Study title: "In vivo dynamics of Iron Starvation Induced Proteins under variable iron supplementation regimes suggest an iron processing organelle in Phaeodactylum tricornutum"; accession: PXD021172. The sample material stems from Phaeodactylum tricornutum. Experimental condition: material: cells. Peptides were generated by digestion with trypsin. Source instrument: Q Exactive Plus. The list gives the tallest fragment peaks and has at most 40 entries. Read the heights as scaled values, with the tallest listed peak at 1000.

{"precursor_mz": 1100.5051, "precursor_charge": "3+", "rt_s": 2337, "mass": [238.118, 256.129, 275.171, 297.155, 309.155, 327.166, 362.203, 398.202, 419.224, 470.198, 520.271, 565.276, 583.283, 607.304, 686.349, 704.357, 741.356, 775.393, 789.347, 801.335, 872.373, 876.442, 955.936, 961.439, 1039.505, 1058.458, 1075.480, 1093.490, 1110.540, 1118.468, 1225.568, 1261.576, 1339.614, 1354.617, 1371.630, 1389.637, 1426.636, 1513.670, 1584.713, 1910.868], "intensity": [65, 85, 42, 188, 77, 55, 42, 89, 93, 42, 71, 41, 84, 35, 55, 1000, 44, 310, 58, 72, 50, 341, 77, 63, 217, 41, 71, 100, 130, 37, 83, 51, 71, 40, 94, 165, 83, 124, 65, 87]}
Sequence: GGATGGSIGTGYNPAQPASAASSNDAYTAPSTGSGAK - 0.99
Modified residues: none
Elemental formula: C136H211N41O55
Calculated monoisotopic mass: 3298.4974 Da
Error: -1.2 ppm
Matched intensity: 91%
Backbone bonds with an ion: 18 of 36
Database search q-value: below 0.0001
Source protein: Uncharacterized protein (PHATRDRAFT_49957, B7GCF7)
Position in protein: 201-237
Precursor neutral mass: 3298.493 Da
Order not shown by the fragments: G1-N13, P14-A15, P17-A20, G35-K37
Ions assigned: 704.357 y8, 876.442 y10, 775.393 y9, 1039.505 y11, 297.155 PAQ internal, 1389.637 b16, 1110.540 y12, 1513.670 y16, 1093.490 b13, 1371.630 b16-H2O, 419.224 y5, 398.202 PASAA internal, 1910.868 y21, 256.129 PAS internal, 583.283 b8-H2O, 1225.568 y13, 1426.636 y15, 955.936 y21^2+, 520.271 y6, 1339.614 y14, 1075.480 b13-H2O, 1584.713 y17, 238.118 PAS-H2O internal, 961.439 b12-H2O, 327.166 PASA internal, 686.349 y8-H2O, 1261.576 b15, 741.356 b10-H2O, 362.203 y4, 275.171 y3, 470.198 b7-H2O, 607.304 y7